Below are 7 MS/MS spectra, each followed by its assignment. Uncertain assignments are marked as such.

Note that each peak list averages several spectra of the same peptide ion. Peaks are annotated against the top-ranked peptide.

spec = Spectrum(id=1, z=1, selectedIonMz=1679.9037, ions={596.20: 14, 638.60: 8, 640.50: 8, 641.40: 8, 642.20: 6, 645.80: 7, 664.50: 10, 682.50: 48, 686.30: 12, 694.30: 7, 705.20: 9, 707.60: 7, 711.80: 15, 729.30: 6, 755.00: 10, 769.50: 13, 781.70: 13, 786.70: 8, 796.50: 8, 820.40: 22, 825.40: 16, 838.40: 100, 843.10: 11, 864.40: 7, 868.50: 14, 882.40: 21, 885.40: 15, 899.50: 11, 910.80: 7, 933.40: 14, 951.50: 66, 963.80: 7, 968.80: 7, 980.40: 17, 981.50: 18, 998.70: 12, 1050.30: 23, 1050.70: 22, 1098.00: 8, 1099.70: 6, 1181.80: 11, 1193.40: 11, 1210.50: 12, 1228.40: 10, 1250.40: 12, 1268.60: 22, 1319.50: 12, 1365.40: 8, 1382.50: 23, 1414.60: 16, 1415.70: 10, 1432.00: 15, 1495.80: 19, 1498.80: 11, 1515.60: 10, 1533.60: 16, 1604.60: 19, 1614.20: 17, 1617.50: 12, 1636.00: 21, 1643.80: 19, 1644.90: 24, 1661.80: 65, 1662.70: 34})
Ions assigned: y6 682.50, y8 +GV 838.40, y9 +I 951.50, y10 +V 1050.70, y12 +SM 1268.60, y14 +LN 1495.80, b9 899.50, b10 +V 998.70, b15 1533.60, y8-18 820.40, y9-18 933.40, b10-18 980.40, b12-18 1210.50, b14-18 1414.60, p-18 1661.80, b14-18 13C 1415.70
Proposed sequence: ALLNSMVIGVTEGFTK
Assignment confidence: 0.99
Monoisotopic mass: 1678.8964 Da
Taxon: Escherichia coli

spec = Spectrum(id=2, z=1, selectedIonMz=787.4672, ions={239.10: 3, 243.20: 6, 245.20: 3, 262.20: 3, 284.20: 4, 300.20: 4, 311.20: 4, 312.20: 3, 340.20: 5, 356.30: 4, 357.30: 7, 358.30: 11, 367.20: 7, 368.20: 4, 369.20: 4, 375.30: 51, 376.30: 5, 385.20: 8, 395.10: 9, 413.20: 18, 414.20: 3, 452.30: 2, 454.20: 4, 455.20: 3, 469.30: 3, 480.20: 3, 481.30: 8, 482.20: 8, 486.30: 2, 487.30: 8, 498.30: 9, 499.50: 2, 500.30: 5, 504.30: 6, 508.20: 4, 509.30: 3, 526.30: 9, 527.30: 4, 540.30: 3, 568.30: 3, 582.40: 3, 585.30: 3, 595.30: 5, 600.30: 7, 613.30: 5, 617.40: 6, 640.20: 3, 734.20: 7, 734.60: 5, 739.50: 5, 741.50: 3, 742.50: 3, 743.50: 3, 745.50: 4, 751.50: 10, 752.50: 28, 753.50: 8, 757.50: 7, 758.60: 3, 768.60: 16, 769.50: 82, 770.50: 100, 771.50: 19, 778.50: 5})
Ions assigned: y3 +LSR 375.30, b4 413.20, b5 +L 526.30, y3-17 358.30, b4-18 395.10, a5 498.30, p-18 769.50, p-17 770.50, y3 13C 376.30, b4 13C 414.20, b5 13C 527.30
Proposed sequence: GIIELSR
Assignment confidence: 0.50
Other possibilities: GILELSR (0.50)
These differ only by I and L, which have the same mass.

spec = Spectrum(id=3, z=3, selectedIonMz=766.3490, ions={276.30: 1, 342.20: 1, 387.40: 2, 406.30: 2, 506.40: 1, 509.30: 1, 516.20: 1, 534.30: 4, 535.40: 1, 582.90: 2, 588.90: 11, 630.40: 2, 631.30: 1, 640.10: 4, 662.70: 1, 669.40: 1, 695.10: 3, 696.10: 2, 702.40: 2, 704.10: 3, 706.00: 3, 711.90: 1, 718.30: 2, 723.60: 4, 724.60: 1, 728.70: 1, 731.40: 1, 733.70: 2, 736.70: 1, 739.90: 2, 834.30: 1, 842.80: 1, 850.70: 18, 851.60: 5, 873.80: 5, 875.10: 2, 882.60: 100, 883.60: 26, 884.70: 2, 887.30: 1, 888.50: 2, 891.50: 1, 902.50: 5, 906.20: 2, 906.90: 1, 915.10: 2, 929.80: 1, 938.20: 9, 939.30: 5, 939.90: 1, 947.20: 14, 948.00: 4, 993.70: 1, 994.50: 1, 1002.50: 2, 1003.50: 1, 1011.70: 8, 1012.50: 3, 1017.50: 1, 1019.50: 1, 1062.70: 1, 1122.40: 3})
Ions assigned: y11^2 640.10, y15^3 588.90, y16^2 +E 947.20, y17^2 +E 1011.70, y12-18^2 695.10, y16-18^2 938.20, y15^2 or b16^2 882.60
Proposed sequence: AGFEEPM(ox)LQNFGSSHDIM(ox)VR
Assignment confidence: 0.99
Monoisotopic mass: 2296.0253 Da
Taxon: Escherichia coli

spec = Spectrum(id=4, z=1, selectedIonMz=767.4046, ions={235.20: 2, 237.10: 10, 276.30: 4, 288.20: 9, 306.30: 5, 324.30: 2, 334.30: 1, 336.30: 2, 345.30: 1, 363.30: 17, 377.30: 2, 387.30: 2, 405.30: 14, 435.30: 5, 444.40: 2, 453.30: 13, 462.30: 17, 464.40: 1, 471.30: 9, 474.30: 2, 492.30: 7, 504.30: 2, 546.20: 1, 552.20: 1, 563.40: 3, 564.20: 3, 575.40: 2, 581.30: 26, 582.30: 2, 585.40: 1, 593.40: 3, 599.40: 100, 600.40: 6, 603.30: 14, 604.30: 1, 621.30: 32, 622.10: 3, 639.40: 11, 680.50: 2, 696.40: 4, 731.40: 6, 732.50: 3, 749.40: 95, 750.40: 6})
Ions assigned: y3 +SEK 363.30, y4 +V 462.30, y5 +H 599.40, y6 +P 696.40, b4 405.30, b6 +SE 621.30, y5-18 581.30, b5-18 474.30, b6-18 603.30, p-18 749.40, y5-18 13C 582.30, y5 13C 600.40
Proposed sequence: APHVSEK
Assignment confidence: 0.99
Monoisotopic mass: 766.3974 Da
Taxon: Escherichia coli

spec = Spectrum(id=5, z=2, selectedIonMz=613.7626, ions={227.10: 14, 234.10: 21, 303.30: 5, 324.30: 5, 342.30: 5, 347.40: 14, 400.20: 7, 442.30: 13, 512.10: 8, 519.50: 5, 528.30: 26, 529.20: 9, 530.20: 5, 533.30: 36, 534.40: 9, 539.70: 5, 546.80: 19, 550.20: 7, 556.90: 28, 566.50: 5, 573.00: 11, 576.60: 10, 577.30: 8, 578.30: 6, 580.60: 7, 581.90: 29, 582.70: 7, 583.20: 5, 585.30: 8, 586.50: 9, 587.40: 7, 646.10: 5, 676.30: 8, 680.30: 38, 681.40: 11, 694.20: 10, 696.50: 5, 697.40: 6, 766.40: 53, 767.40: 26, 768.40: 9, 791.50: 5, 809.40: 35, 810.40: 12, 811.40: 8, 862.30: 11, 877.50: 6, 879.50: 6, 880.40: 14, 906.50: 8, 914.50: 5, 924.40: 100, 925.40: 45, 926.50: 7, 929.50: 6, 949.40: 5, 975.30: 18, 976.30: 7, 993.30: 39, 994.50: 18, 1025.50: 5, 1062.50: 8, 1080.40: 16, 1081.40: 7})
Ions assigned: y2 +SK 234.10, y3 +L 347.40, y4 +W 533.30, y5 +M(ox) 680.30, y6 +E 809.40, y7 +D 924.40, y8^2 +M 528.30, y9^2 +G 556.90, y10^2 +G 585.30, b7 694.20, b8 +W 880.40, b9 +L 993.30, b10 +S 1080.40, y6-18 791.50, y7-18 906.50, b5-18 400.20, b8-18 862.30, b9-18 975.30, b10-18 1062.50, y4 13C 534.40, y5 13C 681.40, y6 13C 810.40, y7 13C 925.40, b9-18 13C 976.30, b10 13C 1081.40
Proposed sequence: GGGMDEM(ox)WLSK
Assignment confidence: 0.99
Monoisotopic mass: 1225.5107 Da
Taxon: Escherichia coli

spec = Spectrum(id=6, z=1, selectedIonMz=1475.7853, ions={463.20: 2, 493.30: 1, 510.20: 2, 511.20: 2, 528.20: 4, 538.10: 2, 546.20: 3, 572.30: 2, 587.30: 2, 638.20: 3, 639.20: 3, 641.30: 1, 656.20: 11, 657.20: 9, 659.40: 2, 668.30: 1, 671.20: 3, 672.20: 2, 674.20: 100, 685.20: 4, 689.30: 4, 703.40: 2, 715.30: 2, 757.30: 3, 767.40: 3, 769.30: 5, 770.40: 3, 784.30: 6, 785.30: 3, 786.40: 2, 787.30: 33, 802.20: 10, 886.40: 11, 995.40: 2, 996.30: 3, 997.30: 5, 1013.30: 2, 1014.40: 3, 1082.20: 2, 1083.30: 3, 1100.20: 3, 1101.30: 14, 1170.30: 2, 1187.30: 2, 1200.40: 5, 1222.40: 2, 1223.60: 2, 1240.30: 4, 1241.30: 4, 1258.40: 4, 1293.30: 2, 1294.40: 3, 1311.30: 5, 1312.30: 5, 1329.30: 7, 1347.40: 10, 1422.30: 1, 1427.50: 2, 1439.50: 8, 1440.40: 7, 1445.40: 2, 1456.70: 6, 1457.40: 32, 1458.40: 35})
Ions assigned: y7 674.20, y8 +L 787.30, y9 +V 886.40, y11 +SQ 1101.30, y13 +FV 1347.40, b8 802.20, y7-18 656.20, p-18 1457.40, p-17 1458.40
Proposed sequence: GAFVSQVLPNSSAAK
Assignment confidence: 0.99
Monoisotopic mass: 1474.7780 Da
Taxon: Escherichia coli

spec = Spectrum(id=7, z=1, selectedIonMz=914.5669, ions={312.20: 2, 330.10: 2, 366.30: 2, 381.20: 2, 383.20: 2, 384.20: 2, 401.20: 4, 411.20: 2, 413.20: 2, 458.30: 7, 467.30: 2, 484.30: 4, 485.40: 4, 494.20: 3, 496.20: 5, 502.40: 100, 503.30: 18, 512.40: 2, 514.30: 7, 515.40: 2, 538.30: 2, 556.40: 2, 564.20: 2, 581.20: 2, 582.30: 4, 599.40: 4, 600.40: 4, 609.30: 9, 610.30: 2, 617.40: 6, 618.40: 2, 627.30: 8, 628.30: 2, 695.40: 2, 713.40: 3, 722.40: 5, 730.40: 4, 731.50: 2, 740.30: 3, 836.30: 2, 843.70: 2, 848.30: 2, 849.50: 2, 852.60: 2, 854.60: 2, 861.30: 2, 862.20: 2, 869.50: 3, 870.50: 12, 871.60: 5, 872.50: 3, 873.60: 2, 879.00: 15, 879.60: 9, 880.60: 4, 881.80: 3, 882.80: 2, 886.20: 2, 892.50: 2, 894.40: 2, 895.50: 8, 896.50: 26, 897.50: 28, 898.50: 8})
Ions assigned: y4 502.40, b6-18 609.30, p-18 896.50, p-17 897.50, y4 13C 503.30, b6-18 13C 610.30
Proposed sequence: ALLDTLLR
Assignment confidence: 0.99
Monoisotopic mass: 913.5597 Da
Taxon: Escherichia coli

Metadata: Sample source (organism): Escherichia coli. The data were collected using CID fragmentation. Fragment masses are of low resolution, good to about 0.5 m/z.